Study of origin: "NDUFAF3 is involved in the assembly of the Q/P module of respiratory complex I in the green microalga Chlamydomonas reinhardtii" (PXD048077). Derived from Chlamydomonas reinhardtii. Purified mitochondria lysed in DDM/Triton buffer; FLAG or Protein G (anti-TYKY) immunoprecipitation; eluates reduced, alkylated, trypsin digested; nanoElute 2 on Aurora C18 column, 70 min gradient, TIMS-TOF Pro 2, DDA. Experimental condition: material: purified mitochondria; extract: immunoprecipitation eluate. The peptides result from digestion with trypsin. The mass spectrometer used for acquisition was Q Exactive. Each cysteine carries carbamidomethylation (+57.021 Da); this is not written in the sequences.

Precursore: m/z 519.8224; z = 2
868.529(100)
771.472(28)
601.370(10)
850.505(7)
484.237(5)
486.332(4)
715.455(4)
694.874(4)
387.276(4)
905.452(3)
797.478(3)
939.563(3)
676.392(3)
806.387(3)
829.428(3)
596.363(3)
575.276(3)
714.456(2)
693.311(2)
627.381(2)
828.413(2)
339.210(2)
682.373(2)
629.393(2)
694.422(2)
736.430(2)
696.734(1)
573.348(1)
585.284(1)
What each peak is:
y3 387.28
y4 486.33
y5 601.37
y6 714.46
y7 771.47
y8-H2O 850.51
y8 868.53
y9 939.56
Candidate: VAPGLDVLVR (confident, 99%)
Precursor mass error: +6.7 ppm; Cleavages seen: 7 of 9; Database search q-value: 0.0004; Protein: RanBP2-type domain-containing protein (CHLRE_01g034380v5, A0A2K3E711); Residues: 208-217; Taxon: Chlamydomonas reinhardtii; Precursor neutral mass: 1037.630 Da; Order taken from the database: L8-R10